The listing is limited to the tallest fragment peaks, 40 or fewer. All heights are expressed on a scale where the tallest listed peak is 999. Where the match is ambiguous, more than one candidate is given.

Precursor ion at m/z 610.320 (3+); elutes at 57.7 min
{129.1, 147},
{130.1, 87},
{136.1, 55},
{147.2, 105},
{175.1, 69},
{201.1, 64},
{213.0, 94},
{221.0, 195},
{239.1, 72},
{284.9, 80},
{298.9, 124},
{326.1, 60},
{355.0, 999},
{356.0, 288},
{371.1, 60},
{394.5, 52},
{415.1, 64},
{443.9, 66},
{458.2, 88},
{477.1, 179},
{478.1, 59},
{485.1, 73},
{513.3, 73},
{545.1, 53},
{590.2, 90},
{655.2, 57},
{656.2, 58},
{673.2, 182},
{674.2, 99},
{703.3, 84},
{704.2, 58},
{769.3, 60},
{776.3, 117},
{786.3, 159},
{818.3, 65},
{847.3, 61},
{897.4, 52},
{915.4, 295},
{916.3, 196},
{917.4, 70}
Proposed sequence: KTWEQIQPDLLTNDK - 99%
Mods: none
Share of listed intensity explained: 45%
Bond coverage: 9 of 14
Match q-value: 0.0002
Neutral mass: 1827.938 Da
Ions assigned: y1-H2O 129.1 | y1 147.2 | b2-NH3 213.0 | y4++ 239.1 | y8++ or b7++ 458.2 | y4 477.1 | y4 M+1 478.1 | y9-H2O++ 513.3 | b4 545.1 | y5 590.2 | b5-H2O 655.2 | b5-NH3 656.2 | b5 673.2 | b5 M+1 674.2 | y6 703.3 | b6-NH3 769.3 | b6 786.3 | y7 818.3 | y8 915.4 | y8 M+1 916.3

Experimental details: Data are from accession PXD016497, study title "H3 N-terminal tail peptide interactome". The analysed material came from Xenopus laevis. The sample: material: egg extract; extract: biotinylated H3.3 N-terminal tail peptide pull-down, streptavidin beads. The digest was prepared with trypsin. Note that the data were acquired on Orbitrap Fusion with HCD fragmentation. MS2 resolution: low (0.5 m/z tolerance).